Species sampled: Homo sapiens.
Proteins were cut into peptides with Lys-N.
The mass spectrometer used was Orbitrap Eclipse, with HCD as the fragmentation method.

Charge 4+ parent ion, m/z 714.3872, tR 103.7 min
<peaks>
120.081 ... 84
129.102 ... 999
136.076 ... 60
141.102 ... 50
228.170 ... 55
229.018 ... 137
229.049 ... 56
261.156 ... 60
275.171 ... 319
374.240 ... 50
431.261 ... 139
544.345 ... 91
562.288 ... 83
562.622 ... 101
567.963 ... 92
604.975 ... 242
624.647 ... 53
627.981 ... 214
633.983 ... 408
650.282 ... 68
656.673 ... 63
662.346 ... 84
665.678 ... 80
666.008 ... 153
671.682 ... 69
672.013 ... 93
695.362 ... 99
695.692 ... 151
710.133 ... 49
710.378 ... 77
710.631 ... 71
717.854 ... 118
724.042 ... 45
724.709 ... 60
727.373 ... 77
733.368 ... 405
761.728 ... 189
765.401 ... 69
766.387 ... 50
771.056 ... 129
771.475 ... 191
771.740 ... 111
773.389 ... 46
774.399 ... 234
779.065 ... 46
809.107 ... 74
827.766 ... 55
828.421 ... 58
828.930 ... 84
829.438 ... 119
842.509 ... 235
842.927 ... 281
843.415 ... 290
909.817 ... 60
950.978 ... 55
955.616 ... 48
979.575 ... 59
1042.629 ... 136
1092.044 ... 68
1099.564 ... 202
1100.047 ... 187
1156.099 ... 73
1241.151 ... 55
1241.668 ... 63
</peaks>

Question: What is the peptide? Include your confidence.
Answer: {"KGSDFDC[Carbamidomethyl]ELRLLIHQSLAGGIIGVKGA": "99%"}

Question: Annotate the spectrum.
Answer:
Imm-F 120.08
int. VK 228.17
y3 275.17
y4 374.24
y5 431.26
y6 544.35
b14 3+ 562.29
b14 3+ 13C 562.62
b15 3+ 604.98
b16 3+ 633.98
b6 650.28
b17 3+ 671.68
b17 3+ 13C 672.01
b18 3+ 695.36
b18 3+ 13C 695.69
precursor-NH3 4+ 710.13
precursor-NH3 4+ 13C 710.38
precursor-NH3 4+ 13C2 710.63
b12 2+ 717.85
b20 3+ 733.37
b13-H2O 2+ 765.40
b21 3+ 771.06
y9 771.48
b13 2+ 774.40
b23 3+ 827.77
y10 842.51
b14 2+ 842.93
y12 1042.63
b20 2+ 1099.56
b21 2+ 1156.10
b23 2+ 1241.15

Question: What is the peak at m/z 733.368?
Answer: The peak at m/z 733.368 is b20 3+: the first 20 residues (KGSDFDCELRLLIHQSLAGG), charge 3+.

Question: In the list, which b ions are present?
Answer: b6, b12, b13, b14, b15, b16, b17, b18, b20, b21 and b23.

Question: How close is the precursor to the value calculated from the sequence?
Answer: The expected m/z is 714.3866, making the error +0.9 ppm.